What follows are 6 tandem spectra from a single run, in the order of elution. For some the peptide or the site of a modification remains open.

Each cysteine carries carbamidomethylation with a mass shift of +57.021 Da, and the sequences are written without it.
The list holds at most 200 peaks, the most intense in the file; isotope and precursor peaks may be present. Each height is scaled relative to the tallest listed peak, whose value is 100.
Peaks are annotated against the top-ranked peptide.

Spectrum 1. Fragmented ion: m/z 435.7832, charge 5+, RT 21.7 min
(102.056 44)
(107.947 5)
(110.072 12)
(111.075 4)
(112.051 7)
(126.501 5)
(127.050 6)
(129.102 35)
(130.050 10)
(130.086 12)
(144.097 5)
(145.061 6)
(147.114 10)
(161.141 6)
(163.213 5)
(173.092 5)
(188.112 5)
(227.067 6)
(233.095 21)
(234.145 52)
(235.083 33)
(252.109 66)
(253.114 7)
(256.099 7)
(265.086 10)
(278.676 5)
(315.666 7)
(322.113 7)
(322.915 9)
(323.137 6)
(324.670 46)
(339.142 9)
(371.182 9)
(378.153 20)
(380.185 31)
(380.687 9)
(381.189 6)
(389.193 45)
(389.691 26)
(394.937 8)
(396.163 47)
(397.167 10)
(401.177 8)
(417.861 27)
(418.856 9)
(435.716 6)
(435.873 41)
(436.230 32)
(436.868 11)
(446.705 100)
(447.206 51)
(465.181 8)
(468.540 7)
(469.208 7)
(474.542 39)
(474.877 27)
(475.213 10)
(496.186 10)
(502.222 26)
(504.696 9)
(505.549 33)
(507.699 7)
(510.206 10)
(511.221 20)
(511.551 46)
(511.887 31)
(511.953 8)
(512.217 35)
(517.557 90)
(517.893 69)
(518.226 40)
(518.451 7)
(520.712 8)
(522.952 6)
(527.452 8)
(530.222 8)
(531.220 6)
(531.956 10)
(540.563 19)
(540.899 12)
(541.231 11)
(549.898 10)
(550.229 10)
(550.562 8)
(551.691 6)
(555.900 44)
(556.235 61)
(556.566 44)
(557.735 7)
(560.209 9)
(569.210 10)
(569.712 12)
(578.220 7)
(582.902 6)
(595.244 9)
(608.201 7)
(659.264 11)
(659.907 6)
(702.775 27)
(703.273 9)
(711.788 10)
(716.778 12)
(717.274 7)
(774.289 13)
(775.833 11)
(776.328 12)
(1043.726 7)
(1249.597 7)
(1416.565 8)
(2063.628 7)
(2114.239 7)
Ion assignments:
Imm-E: 102.056
Imm-H: 110.072
int. SG-H2O: 127.050
y1-H2O+: 129.102
y1-NH3+: 130.086
int. SG: 145.061
y1+: 147.114
y3-H2O++: 173.092
y2+: 234.145
b2-NH3+: 235.083
b2+: 252.109
b2+ M+1: 253.114
y5-H2O++: 315.666
b3-NH3+: 322.113
y5++: 324.670
b3+: 339.142
b4-H2O+: 378.153
y6-H2O++: 380.185
y6-H2O++ M+1: 380.687
y6-H2O++ M+2: 381.189
y6++: 389.193
y6++ M+1: 389.691
b4+: 396.163
b4+ M+1: 397.167
int. DER: 401.177
y7++: 446.705
y7++ M+1: 447.206
y11+++: 474.542
y11+++ M+1: 474.877
y11+++ M+2: 475.213
y8-H2O++: 502.222
b9-NH3++: 504.696
b5+: 510.206
y8++: 511.221
y12+++: 517.557
y12+++ M+1: 517.893
y12+++ M+2: 518.226
int. ERDE: 530.222
y13+++: 555.900
y13+++ M+1: 556.235
y13+++ M+2: 556.566
b10-NH3++: 569.210
b10-NH3++ M+1: 569.712
b6-NH3+: 608.201
y12++: 775.833
Top candidate: NHSGNDERDEEDEERESK
Confidence: 0.99
Competing matches: none
PTMs: none | Cleavages seen: 12 of 17 | Organism: Homo sapiens | Order not shown by the fragments: N1-H2, R8-E10, E14-E16

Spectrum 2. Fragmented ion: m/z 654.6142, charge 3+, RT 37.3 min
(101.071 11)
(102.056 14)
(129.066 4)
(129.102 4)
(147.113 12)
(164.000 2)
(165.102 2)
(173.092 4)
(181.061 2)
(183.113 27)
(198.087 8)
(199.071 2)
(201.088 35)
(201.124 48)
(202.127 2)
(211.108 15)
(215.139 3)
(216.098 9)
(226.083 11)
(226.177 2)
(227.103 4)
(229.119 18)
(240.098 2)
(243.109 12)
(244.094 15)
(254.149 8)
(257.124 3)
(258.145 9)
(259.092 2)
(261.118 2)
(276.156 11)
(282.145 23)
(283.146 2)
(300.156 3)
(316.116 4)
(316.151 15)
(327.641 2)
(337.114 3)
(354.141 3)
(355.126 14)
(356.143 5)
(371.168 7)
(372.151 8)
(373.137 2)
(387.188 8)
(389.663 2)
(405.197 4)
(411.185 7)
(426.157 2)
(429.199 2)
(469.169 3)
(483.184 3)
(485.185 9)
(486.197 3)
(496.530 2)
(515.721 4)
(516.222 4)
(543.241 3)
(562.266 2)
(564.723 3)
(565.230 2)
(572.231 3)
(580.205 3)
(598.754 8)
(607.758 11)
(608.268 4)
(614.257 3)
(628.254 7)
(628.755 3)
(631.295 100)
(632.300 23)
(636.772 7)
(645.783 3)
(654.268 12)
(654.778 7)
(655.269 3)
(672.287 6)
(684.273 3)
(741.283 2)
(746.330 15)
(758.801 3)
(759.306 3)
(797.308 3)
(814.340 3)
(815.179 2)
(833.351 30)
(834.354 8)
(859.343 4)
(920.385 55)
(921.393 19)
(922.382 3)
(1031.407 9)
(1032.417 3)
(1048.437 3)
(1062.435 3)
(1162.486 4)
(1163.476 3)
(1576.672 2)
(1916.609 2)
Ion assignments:
Imm-Q: 101.071
a1+: 102.056
y1-H2O+: 129.102
y1+: 147.113
int. AE-CO: 173.092
int. QS-H2O: 198.087
int. AE: 201.088
a2+: 201.124
a2+ M+1: 202.127
b2-H2O+: 211.108
int. QS: 216.098
int. EN-H2O: 226.083
int. PE: 227.103
b2+: 229.119
int. QN: 243.109
int. EN: 244.094
y2-H2O+: 258.145
int. EE: 259.092
y2+: 276.156
b3-H2O+: 282.145
b3-H2O+ M+1: 283.146
b3+: 300.156
y5++: 316.151
int. ENQ(deam)-H2O: 355.126
int. PEE: 356.143
int. QNQ: 371.168
int. NQ(deam)Q: 372.151
int. ENQ(deam): 373.137
y3-H2O+: 387.188
y3+: 405.197
b4-H2O+: 411.185
b4+: 429.199
int. PEEE: 485.185
int. NQ(deam)QN: 486.197
y9-H2O++: 515.721
y9-H2O++ M+1: 516.222
b5+: 543.241
y5+: 631.295
y5+ M+1: 632.300
y11-H2O++: 636.772
y11++: 645.783
b6+: 672.287
y13-NH3++: 758.801
y13-NH3++ M+1: 759.306
y7+: 833.351
y7+ M+1: 834.354
y8+: 920.385
y8+ M+1: 921.393
y9+: 1048.437
y10+: 1162.486
Top candidate: EVAENQ(deam)QNQSSDPEEEK
Confidence: 0.85
Competing matches: EVAEN(deam)QQNQSSDPEEEK, 0.05
The site of the modification is ambiguous.
PTMs: deamidation on Q6 | Cleavages seen: 13 of 16 | Organism: Homo sapiens | Order not shown by the fragments: E1-V2, S11-D12, P13-E14

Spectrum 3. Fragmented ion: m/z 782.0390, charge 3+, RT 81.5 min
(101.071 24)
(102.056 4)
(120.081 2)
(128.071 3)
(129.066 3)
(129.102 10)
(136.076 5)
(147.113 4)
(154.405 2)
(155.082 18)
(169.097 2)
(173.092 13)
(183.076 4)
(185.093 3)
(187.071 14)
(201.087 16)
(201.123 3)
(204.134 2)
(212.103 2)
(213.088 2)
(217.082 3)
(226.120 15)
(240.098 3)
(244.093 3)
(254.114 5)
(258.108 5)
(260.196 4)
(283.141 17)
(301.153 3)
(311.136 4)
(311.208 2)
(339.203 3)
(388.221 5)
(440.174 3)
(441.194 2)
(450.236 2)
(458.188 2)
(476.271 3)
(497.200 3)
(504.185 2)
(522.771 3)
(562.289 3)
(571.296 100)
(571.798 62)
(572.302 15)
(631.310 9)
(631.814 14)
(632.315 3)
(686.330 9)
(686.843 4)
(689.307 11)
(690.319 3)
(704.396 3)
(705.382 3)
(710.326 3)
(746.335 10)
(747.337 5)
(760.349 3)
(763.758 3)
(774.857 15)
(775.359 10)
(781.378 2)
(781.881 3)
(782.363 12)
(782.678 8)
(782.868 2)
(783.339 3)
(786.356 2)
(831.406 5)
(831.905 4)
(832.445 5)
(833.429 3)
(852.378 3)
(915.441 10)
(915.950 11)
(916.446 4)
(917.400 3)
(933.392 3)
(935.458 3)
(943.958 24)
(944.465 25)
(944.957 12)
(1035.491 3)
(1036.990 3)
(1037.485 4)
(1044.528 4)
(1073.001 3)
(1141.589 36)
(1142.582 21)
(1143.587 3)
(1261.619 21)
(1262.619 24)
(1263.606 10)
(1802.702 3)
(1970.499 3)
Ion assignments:
Imm-Q: 101.071
a1+: 102.056
int. AG: 129.066
y1-H2O+: 129.102
Imm-Y: 136.076
y1+: 147.113
int. GP: 155.082
int. PA: 169.097
a2+: 173.092
b2-H2O+: 183.076
int. SP: 185.093
int. GE: 187.071
b2+: 201.087
y2+: 204.134
int. DP: 213.088
int. GPA: 226.120
int. AGE-H2O: 240.098
int. DQ: 244.093
b3-H2O+: 254.114
int. AGE: 258.108
b4-H2O+: 311.136
int. GPAL: 339.203
y4+: 388.221
b5-H2O+: 440.174
b5+: 458.188
b6-H2O+: 497.200
y10++: 522.771
y11-H2O++: 562.289
y11++: 571.296
y11++ M+1: 571.798
y11++ M+2: 572.302
y7+: 704.396
y14++: 774.857
y14++ M+1: 775.359
y15++: 831.406
y15++ M+1: 831.905
y8+: 832.445
y17++: 915.441
y17++ M+1: 915.950
y17++ M+2: 916.446
y18-NH3++: 935.458
y18++: 943.958
y18++ M+1: 944.465
y20++: 1036.990
y20++ M+1: 1037.485
y10+: 1044.528
y11+: 1141.589
Top candidate: EAAGEGPALYEDPPDQKTSPSGK
Confidence: 0.99
Competing matches: none
PTMs: none | Cleavages seen: 13 of 22 | Organism: Homo sapiens | Order not shown by the fragments: E1-A2, G4-E5, P7-A8, Y10-D12, P14-D15, K17-S19, P20-S21

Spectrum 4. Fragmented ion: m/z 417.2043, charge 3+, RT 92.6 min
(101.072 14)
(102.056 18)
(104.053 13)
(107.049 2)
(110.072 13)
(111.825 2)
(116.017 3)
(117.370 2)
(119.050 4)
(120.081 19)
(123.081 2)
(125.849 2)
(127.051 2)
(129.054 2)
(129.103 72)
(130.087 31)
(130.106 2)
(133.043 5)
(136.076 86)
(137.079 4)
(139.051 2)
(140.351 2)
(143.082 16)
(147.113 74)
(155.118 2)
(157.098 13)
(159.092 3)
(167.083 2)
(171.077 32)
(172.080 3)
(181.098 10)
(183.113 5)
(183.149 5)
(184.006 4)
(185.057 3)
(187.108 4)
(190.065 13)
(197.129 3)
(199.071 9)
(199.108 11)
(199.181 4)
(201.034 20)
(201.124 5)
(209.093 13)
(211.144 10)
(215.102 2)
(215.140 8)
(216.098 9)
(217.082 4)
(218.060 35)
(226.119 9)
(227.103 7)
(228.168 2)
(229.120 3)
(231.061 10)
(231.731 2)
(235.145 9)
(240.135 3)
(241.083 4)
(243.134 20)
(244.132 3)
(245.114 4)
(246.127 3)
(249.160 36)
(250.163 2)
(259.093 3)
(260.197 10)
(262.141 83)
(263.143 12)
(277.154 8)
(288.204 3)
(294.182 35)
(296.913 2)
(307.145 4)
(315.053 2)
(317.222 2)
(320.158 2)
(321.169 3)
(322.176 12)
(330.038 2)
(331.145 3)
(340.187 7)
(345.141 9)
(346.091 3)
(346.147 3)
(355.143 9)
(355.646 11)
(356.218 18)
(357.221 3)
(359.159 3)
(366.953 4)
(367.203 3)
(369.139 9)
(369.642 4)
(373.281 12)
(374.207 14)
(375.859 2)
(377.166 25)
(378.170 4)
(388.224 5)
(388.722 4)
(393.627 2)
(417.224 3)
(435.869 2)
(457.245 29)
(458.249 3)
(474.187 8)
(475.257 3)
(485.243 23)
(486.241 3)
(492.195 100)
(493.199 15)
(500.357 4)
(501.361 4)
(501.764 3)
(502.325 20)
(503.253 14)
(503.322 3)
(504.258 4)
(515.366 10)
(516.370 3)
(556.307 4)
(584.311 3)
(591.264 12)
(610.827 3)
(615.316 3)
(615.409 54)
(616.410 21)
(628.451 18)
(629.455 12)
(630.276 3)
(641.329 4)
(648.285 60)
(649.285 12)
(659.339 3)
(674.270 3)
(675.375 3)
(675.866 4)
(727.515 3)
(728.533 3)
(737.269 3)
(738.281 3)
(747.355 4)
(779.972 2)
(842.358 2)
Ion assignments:
a1+: 102.056
y1-H2O+: 129.103
y1-NH3+: 130.087
y1-H2O+ M+1: 130.106
Imm-Y: 136.076
Imm-Y M+1: 137.079
y1+: 147.113
int. VG: 157.098
int. PL-CO: 183.149
int. VD-CO: 187.108
a2+: 199.108
b2-H2O+: 209.093
int. PL: 211.144
int. VD: 215.102
b2+: 227.103
int. DD: 231.061
y2-H2O+: 244.132
y2-NH3+: 245.114
int. LY-CO: 249.160
int. LY-CO M+1: 250.163
y2+: 262.141
y2+ M+1: 263.143
int. LY: 277.154
int. YVG: 320.158
b3-H2O+: 322.176
b3+: 340.187
int. DDD: 346.091
y3-H2O+: 359.159
int. PLY: 374.207
y3+: 377.166
y3+ M+1: 378.170
y4-H2O+: 474.187
a4+: 475.257
b4-H2O+: 485.243
y4+: 492.195
y4+ M+1: 493.199
b4+: 503.253
b4+ M+1: 504.258
b5-H2O+: 584.311
y5+: 591.264
y6-H2O+: 630.276
b6-H2O+: 641.329
y6+: 648.285
y6+ M+1: 649.285
b6+: 659.339
y7+: 747.355
Top candidate: EPLYVGVDDDK
Confidence: 0.99
Competing matches: none
PTMs: none | Cleavages seen: 9 of 10 | Organism: Homo sapiens | Order not shown by the fragments: E1-P2

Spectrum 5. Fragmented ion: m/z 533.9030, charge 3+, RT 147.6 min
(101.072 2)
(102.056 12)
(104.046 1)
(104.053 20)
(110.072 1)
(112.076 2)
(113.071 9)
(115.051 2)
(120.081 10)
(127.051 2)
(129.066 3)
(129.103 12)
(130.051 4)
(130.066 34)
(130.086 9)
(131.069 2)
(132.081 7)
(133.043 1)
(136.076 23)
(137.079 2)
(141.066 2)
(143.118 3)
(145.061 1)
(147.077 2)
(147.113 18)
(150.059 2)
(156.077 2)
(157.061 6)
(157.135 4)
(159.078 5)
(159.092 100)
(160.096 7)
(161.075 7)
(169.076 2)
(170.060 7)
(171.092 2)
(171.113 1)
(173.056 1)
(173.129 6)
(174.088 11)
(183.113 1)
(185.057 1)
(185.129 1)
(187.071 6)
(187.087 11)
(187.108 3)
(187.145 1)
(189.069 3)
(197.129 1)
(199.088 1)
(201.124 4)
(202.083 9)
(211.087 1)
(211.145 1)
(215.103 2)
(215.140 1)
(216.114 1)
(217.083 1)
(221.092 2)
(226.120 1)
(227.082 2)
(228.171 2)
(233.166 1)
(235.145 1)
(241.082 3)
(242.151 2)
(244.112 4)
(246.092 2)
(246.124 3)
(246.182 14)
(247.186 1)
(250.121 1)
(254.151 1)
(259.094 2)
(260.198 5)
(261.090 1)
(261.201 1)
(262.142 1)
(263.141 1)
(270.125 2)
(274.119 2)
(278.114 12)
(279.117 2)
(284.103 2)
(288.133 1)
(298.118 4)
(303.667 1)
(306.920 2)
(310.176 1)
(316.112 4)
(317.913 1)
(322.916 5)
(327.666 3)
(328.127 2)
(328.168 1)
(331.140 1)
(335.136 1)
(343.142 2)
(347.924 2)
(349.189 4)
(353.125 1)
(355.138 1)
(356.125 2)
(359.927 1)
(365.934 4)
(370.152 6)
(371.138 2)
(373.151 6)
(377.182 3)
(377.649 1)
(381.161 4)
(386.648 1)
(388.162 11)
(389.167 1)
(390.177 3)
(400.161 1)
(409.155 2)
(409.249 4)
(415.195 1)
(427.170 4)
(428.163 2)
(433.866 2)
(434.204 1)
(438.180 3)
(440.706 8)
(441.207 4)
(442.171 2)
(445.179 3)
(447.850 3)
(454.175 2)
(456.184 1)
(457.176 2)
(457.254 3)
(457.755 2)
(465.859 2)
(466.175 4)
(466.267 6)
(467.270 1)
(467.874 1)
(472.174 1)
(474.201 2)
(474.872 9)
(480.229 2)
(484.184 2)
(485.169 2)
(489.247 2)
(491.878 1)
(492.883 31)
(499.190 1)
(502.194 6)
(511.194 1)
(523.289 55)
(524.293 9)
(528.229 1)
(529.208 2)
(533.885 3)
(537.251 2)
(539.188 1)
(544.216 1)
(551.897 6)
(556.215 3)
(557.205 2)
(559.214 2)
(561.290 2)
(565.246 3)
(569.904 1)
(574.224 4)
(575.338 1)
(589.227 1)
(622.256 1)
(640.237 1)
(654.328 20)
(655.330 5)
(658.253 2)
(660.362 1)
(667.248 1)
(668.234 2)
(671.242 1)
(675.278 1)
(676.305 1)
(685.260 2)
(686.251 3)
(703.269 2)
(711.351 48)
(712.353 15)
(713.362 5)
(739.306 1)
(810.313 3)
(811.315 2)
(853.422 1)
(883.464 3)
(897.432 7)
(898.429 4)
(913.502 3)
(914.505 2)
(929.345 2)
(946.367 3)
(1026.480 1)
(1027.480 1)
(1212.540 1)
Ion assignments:
Imm-E: 102.056
Imm-M: 104.053
int. GG: 115.051
y1-H2O+: 129.103
y1-NH3+: 130.086
Imm-Y: 136.076
Imm-Y M+1: 137.079
y1+: 147.113
int. GE-CO: 159.078
Imm-W: 159.092
Imm-W M+1: 160.096
int. GM-CO: 161.075
a2+: 174.088
b2-NH3+: 185.057
int. GE: 187.071
int. GM: 189.069
b2+: 202.083
int. GY: 221.092
y2-H2O+: 228.171
int. YV-CO: 235.145
int. EE-H2O: 241.082
int. GMG: 246.092
int. SW-CO: 246.124
y2+: 246.182
y2+ M+1: 247.186
int. EE: 259.094
int. YV: 263.141
int. SW: 274.119
int. GGY: 278.114
int. GGY M+1: 279.117
int. GEE: 316.112
y6++: 327.666
y6++ M+1: 328.168
int. SWG: 331.140
int. WGE-H2O: 355.138
b3-H2O+: 370.152
b3-NH3+: 371.138
int. WGE: 373.151
int. GGYV: 377.182
b3+: 388.162
b3+ M+1: 389.167
int. MGGY: 409.155
y3+: 409.249
b4-H2O+: 427.170
y8-NH3++: 440.706
y8-NH3++ M+1: 441.207
b4+: 445.179
y4+: 466.267
y4+ M+1: 467.270
int. WGEE: 502.194
y5+: 523.289
y5+ M+1: 524.293
precursor-NH3+++: 528.229
b5-H2O+: 556.215
b5-NH3+: 557.205
b5+: 574.224
y6+: 654.328
y6+ M+1: 655.330
a6+: 675.278
b6-H2O+: 685.260
b6+: 703.269
y7+: 711.351
y7+ M+1: 712.353
y7+ M+2: 713.362
y8+: 897.432
y8+ M+1: 898.429
b8-NH3+: 929.345
b8+: 946.367
y9+: 1026.480
y9+ M+1: 1027.480
y11+: 1212.540
Top candidate: NSWGEEWGMGGYVK
Confidence: 0.99
Competing matches: none
PTMs: none | Cleavages seen: 12 of 13 | Organism: Homo sapiens | Order not shown by the fragments: N1-S2

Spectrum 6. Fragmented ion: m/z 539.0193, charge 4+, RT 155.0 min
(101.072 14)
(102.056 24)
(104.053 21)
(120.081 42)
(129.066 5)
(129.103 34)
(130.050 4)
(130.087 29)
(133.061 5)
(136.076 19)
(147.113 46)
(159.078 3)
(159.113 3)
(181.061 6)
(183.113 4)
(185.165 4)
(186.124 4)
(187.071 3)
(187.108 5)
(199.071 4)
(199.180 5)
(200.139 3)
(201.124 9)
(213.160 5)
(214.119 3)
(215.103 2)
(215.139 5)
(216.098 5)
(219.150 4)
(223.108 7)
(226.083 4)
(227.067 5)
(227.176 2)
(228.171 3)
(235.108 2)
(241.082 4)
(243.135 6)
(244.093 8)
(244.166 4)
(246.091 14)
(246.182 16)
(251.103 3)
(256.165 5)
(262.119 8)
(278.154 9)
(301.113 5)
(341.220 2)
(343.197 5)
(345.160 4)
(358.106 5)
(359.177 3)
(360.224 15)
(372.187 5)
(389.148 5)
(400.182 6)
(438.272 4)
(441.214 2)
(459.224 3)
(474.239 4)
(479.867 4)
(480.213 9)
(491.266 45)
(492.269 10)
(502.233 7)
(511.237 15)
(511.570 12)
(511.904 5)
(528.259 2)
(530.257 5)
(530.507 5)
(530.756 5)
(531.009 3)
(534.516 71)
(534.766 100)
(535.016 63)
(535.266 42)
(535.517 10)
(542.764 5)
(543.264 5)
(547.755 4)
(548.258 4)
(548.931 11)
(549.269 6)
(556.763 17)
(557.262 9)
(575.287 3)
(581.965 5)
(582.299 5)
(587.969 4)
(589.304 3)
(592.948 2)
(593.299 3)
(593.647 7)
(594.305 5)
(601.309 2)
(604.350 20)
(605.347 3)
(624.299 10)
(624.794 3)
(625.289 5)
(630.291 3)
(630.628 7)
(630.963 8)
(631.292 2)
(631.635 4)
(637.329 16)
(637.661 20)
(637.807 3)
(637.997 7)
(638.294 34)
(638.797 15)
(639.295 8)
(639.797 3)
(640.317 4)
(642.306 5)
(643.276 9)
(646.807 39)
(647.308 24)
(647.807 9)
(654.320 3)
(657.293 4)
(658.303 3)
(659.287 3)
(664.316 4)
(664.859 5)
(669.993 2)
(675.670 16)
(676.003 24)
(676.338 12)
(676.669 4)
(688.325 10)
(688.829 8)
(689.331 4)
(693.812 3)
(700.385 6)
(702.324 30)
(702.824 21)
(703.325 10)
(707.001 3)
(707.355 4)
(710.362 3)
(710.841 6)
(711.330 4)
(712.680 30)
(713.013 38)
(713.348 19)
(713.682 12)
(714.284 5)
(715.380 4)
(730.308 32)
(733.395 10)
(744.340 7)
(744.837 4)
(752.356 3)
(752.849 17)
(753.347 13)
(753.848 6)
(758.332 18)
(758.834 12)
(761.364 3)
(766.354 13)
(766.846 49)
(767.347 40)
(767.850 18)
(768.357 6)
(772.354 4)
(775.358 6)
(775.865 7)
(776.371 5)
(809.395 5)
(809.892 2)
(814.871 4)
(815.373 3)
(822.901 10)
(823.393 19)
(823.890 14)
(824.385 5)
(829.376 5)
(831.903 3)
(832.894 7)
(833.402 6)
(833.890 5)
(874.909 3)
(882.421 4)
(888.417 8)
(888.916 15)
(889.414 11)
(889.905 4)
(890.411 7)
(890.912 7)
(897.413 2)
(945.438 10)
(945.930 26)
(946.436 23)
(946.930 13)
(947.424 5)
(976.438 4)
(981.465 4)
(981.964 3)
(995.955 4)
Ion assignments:
a1+: 101.072
Imm-E: 102.056
Imm-M: 104.053
y1-H2O+: 129.103
y1-NH3+: 130.087
Imm-Y: 136.076
y1+: 147.113
int. NV-CO: 186.124
int. NV: 214.119
int. Q(deam)L-CO: 215.139
a2+: 216.098
b2-H2O+: 226.083
b2-NH3+: 227.067
y2-H2O+: 228.171
int. Q(deam)L: 243.135
b2+: 244.093
int. MN: 246.091
y2+: 246.182
y3-NH3+: 343.197
int. MNV: 345.160
b3-NH3+: 358.106
int. LMN: 359.177
y3+: 360.224
y4-NH3+: 474.239
y4+: 491.266
y4+ M+1: 492.269
int. QELM: 502.233
precursor-H2O++++: 534.516
precursor-NH3++++: 534.766
precursor-NH3++++ M+1: 535.016
precursor-NH3++++ M+2: 535.266
precursor-NH3++++ M+3: 535.517
b9-NH3++: 556.763
b9-NH3++ M+1: 557.262
y14+++: 593.647
y5+: 604.350
y15+++: 637.329
y15+++ M+1: 637.661
b10-H2O++: 637.807
y15+++ M+2: 637.997
b10-NH3++: 638.294
b10-NH3++ M+1: 638.797
b10-NH3++ M+2: 639.295
b10-NH3++ M+3: 639.797
b10++: 646.807
b10++ M+1: 647.308
b10++ M+2: 647.807
y16+++: 675.670
y16+++ M+1: 676.003
y16+++ M+2: 676.338
y16+++ M+3: 676.669
b11-NH3++: 702.324
b11-NH3++ M+1: 702.824
b11-NH3++ M+2: 703.325
b11++: 710.841
b6-NH3+: 714.284
y6-H2O+: 715.380
y6+: 733.395
b12-H2O++: 766.354
b12-NH3++: 766.846
b12-NH3++ M+1: 767.347
b12-NH3++ M+2: 767.850
b12-NH3++ M+3: 768.357
b12++: 775.358
b12++ M+1: 775.865
b12++ M+2: 776.371
b13-H2O++: 822.901
b13-NH3++: 823.393
b13-NH3++ M+1: 823.890
b13-NH3++ M+2: 824.385
b13++: 831.903
b14-H2O++: 888.417
b14-NH3++: 888.916
b14-NH3++ M+1: 889.414
b14++: 897.413
b15-H2O++: 945.438
b15-NH3++: 945.930
b15-NH3++ M+1: 946.436
b15-NH3++ M+2: 946.930
b15-NH3++ M+3: 947.424
Top candidate: QDMARQ(deam)LREYQELMNVK
Confidence: 0.80
Competing matches: Q(deam)DMARQLREYQELMNVK, 0.15
The site of the modification is ambiguous.
Organism: Homo sapiens
Likely also present: NEGVIEFVSYSDMK, 3+, precursor 539.92. Ions: y2+ 278.154, b3+ 301.113, b4+ 400.182, y4+ 480.213, b6+ 642.306, y5+ 643.276, y6+ 730.308, y7+ 829.376

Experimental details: The biological material was derived from Homo sapiens. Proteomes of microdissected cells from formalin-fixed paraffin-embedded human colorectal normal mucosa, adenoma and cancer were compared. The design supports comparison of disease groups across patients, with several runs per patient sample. The sample was digested using trypsin. Fragment ions were generated by HCD.